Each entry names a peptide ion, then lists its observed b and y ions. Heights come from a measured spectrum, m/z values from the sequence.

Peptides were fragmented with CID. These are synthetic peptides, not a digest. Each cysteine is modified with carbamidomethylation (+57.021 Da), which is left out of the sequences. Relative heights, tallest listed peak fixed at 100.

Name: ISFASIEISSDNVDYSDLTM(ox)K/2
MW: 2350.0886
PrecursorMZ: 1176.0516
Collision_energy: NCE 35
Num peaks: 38
395.196 7 y(3)
419.229 1 b(4)
506.261 2 b(5)
508.280 6 y(4)
601.274 7 y(10)++
619.345 4 b(6)
623.307 8 y(5)
658.787 1 y(11)++
702.303 5 y(12)++
710.339 32 y(6)
748.388 12 b(7)
861.472 10 b(8)
866.883 2 y(15)++
873.402 22 y(7)
948.504 5 b(9)
966.941 1 y(17)++
988.429 63 y(8)
1002.459 3 y(18)++
1035.536 1 b(10)
1075.994 10 y(19)++
1087.498 12 y(9)
1119.510 1 y(20)++
1150.563 10 b(11)
1201.541 21 y(10)
1264.606 6 b(12)
1316.568 24 y(11)
1363.674 31 b(13)
1403.599 51 y(12)
1478.701 12 b(14)
1490.631 100 y(13)
1603.716 32 y(14)
1641.764 12 b(15)
1728.796 5 b(16)
1732.758 33 y(15)
1843.823 4 b(17)
1845.842 4 y(16)
1932.874 5 y(17)
1956.907 8 b(18)

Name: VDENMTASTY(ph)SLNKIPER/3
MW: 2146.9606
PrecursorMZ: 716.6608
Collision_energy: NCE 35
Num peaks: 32
215.103 6 b(2)
257.653 2 y(4)++
344.145 6 b(3)
378.722 2 y(6)++
401.214 29 y(3)
435.264 1 y(7)++
458.188 7 b(4)
478.780 3 y(8)++
514.298 10 y(4)
589.229 21 b(5)
600.295 12 y(9)++
642.393 10 y(5)
650.818 13 y(10)++
690.276 16 b(6)
694.334 54 y(11)++
729.853 41 y(12)++
756.436 4 y(6)
761.313 7 b(7)
780.377 100 y(13)++
817.842 3 b(14)++
845.897 38 y(14)++
848.345 4 b(8)
869.520 2 y(7)
874.384 5 b(15)++
902.919 71 y(15)++
922.910 1 b(16)++
949.393 9 b(9)
956.552 2 y(8)
967.440 82 y(16)++
987.432 5 b(17)++
1024.953 56 y(17)++
1199.582 1 y(9)

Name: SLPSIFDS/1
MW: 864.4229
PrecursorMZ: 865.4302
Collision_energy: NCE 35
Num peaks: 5
481.229 2 y(4)
498.292 4 b(5)
645.361 9 b(6)
665.314 55 y(6)
760.388 100 b(7)

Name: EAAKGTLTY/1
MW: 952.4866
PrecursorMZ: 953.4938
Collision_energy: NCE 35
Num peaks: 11
283.129 2 y(2)
400.219 26 b(4)
457.241 11 b(5)
497.261 3 y(4)
554.282 23 y(5)
558.288 25 b(6)
671.372 95 b(7)
682.377 80 y(6)
753.414 48 y(7)
772.420 100 b(8)
824.451 15 y(8)

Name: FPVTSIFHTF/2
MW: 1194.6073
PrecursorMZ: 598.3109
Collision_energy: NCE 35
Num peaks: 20
245.128 17 b(2)
267.134 11 y(2)
344.197 13 b(3)
404.193 8 y(3)
445.245 8 b(4)
465.248 16 b(8)++
476.250 2 y(8)++
515.771 100 b(9)++
524.777 72 y(9)++
532.277 4 b(5)
551.261 11 y(4)
645.361 5 b(6)
664.345 6 y(5)
751.377 21 y(6)
792.429 4 b(7)
852.425 42 y(7)
929.488 16 b(8)
951.493 28 y(8)
1030.536 4 b(9)
1048.546 4 y(9)

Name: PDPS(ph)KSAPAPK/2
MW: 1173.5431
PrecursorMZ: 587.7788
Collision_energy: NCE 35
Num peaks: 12
213.087 2 b(2)
244.166 3 y(2)
412.255 4 y(4)
433.213 41 y(8)++
481.739 19 y(9)++
483.293 2 y(5)
539.252 100 y(10)++
570.325 5 y(6)
763.302 1 b(7)
865.418 1 y(8)
931.392 2 b(9)
962.471 2 y(9)

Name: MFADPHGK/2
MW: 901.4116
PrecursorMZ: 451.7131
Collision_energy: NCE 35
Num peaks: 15
204.134 3 y(2)
279.116 38 b(2)
312.659 2 y(6)++
341.193 3 y(3)
350.153 9 b(3)
378.660 3 b(7)++
386.193 14 y(7)++
438.246 51 y(4)
465.180 24 b(4)
553.273 14 y(5)
562.233 3 b(5)
624.310 100 y(6)
699.292 6 b(6)
756.313 5 b(7)
771.378 28 y(7)

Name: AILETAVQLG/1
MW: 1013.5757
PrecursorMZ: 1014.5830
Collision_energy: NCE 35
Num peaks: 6
588.335 1 y(6)
599.340 8 b(6)
698.408 23 b(7)
826.467 27 b(8)
830.462 1 y(8)
939.551 100 b(9)

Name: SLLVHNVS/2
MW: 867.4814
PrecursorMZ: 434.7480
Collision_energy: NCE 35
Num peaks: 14
201.123 41 b(2)
205.118 2 y(2)
314.207 17 b(3)
332.692 4 b(6)++
334.690 23 y(6)++
382.227 82 b(7)++
391.232 2 y(7)++
413.276 7 b(4)
456.220 11 y(4)
550.335 2 b(5)
555.289 34 y(5)
664.378 8 b(6)
668.373 100 y(6)
763.446 53 b(7)

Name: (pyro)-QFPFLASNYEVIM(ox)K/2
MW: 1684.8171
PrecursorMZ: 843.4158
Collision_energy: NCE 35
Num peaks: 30
259.108 2 b(2)
294.148 9 y(2)
356.160 12 b(3)
407.232 22 y(3)
456.728 5 y(7)++
500.244 8 y(8)++
503.229 31 b(4)
506.301 17 y(4)
535.763 14 y(9)++
592.305 6 y(10)++
616.313 52 b(5)
635.343 47 y(5)
665.839 10 y(11)++
687.350 56 b(6)
714.366 100 y(12)++
774.382 17 b(7)
787.900 29 y(13)++
798.407 46 y(6)
888.425 13 b(8)
912.450 23 y(7)
999.482 74 y(8)
1051.488 13 b(9)
1070.519 37 y(9)
1180.531 10 b(10)
1183.603 14 y(10)
1279.599 15 b(11)
1330.671 3 y(11)
1392.683 8 b(12)
1427.724 6 y(12)
1539.719 15 b(13)

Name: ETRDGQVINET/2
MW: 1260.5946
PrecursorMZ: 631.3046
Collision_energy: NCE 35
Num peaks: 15
231.098 6 b(2)
249.108 3 y(2)
363.151 11 y(3)
450.233 2 b(8)++
476.235 7 y(4)
507.254 7 b(9)++
516.259 2 y(9)++
559.247 2 b(5)
566.783 2 y(10)++
571.775 100 b(10)++
575.304 2 y(5)
786.374 24 b(7)
899.458 51 b(8)
1013.501 17 b(9)
1142.544 1 b(10)

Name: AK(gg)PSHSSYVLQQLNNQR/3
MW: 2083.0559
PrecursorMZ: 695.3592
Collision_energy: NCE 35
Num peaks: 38
303.178 16 y(2)
314.182 9 b(2)
322.677 1 y(5)++
361.683 1 b(6)++
386.707 4 y(6)++
411.235 1 b(3)
417.220 18 y(3)
450.736 6 y(7)++
486.730 7 b(8)++
498.267 2 b(4)
507.278 10 y(8)++
531.263 51 y(4)
536.265 42 b(9)++
556.812 6 y(9)++
592.807 66 b(10)++
635.326 8 b(5)
638.344 13 y(10)++
644.347 56 y(5)
656.836 100 b(11)++
720.865 43 b(12)++
722.358 3 b(6)
725.376 2 y(12)++
772.406 42 y(6)
777.407 69 b(13)++
793.905 2 y(13)++
809.390 3 b(7)
834.429 29 b(14)++
837.421 2 y(14)++
885.948 23 y(15)++
891.450 41 b(15)++
900.465 25 y(7)
955.479 26 b(16)++
972.453 6 b(8)
1013.549 8 y(8)
1071.522 12 b(9)
1112.617 1 y(9)
1184.606 8 b(10)
1312.664 3 b(11)

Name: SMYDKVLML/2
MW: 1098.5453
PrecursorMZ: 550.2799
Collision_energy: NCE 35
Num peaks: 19
219.080 8 b(2)
263.142 11 y(2)
359.712 4 y(6)++
362.670 1 b(6)++
376.226 3 y(3)
382.143 3 b(3)
419.212 21 b(7)++
441.244 5 y(7)++
475.295 26 y(4)
484.733 100 b(8)++
497.170 4 b(4)
506.764 6 y(8)++
603.390 2 y(5)
625.265 3 b(5)
718.417 7 y(6)
724.333 6 b(6)
837.417 22 b(7)
881.480 43 y(7)
968.458 28 b(8)

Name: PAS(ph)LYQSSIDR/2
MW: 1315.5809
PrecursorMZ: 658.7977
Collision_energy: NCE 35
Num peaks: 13
290.146 2 y(2)
336.096 2 b(3)
403.230 1 y(3)
490.262 4 y(4)
577.294 11 y(5)
610.271 100 y(10)++
612.243 2 b(5)
705.353 11 y(6)
740.302 2 b(6)
868.416 15 y(7)
981.500 4 y(8)
1142.477 1 b(10)
1148.498 2 y(9)